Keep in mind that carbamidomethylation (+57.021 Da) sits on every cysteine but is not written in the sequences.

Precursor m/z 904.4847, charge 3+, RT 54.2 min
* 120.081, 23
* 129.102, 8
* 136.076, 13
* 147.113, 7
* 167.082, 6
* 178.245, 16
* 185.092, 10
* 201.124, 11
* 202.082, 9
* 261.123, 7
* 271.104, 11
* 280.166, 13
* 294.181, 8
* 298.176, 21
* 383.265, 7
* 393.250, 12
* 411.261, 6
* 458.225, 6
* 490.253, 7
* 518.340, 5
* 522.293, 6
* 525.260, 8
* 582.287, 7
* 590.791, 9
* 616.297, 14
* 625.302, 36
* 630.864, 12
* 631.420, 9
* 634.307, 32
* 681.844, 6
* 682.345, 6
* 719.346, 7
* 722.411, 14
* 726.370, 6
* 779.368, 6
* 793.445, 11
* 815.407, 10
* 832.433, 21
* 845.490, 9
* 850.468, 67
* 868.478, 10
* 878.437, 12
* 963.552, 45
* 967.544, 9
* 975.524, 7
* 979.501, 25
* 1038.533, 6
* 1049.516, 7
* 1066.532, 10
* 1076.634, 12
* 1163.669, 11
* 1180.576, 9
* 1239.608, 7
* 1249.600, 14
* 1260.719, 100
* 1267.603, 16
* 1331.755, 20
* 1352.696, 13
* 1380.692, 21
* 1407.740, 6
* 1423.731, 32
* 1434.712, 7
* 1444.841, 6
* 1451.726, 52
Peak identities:
- y1, 147.113
- y2, 294.181
- y3, 393.250
- y4, 522.293
- y6, 722.411
- y7, 793.445
- y8, 850.468
- y9, 963.552
- y10, 1076.634
- y11, 1163.669
- y12, 1260.719
- y12^2+, 630.864
- y13, 1331.755
- y14, 1444.841
- b6, 719.346
- b7, 832.433
- b8, 979.501
- b8^2+, 490.253
- b9, 1066.532
- b10, 1180.576
- b10^2+, 590.791
- b11, 1267.603
- b11^2+, 634.307
- b12, 1380.692
- b13, 1451.726
- b13^2+, 726.370
- y1-H2O, 129.102
- b7-NH3, 815.407
- b9-NH3^2+, 525.260
- b11-H2O, 1249.600
- b11-H2O^2+, 625.302
- b12-H2O^2+, 681.844
- b13-NH3, 1434.712
- a9, 1038.533
- a11, 1239.608
- a12, 1352.696
- a13, 1423.731
- internal PS-H2O, 167.082
- internal PS, 185.092
- internal SL, 201.124
- internal SN, 202.082
- internal PY, 261.123
- internal PSI-H2O, 280.166
- internal PSI, 298.176
- internal PSII, 411.261
- imm(F), 120.081
- imm(Y), 136.076
- b12-H2O^2+ iso1, 682.345
Match: QSSRPYLFSNSLAPSIIGASLEVFK (near certain)
PTMs: none
Formula: C124H195N31O37
Calculated monoisotopic mass: 2710.4330 Da
Bonds covered: 18 of 24
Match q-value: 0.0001
Protein match: 2-amino-3-ketobutyrate coenzyme A ligase (kbl, A0A2G9II59)
Taxon: Prevotella intermedia
Neutral mass: 2710.432 Da
Order taken from the database: Q1-Y6, S20-L21

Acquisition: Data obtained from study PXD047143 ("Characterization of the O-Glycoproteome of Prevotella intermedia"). This sample is of Prevotella intermedia ATCC 25611 = DSM 20706 origin. Sample conditions: strain: ATCC 25611. The digestion used trypsin. Recorded on Orbitrap Fusion Lumos.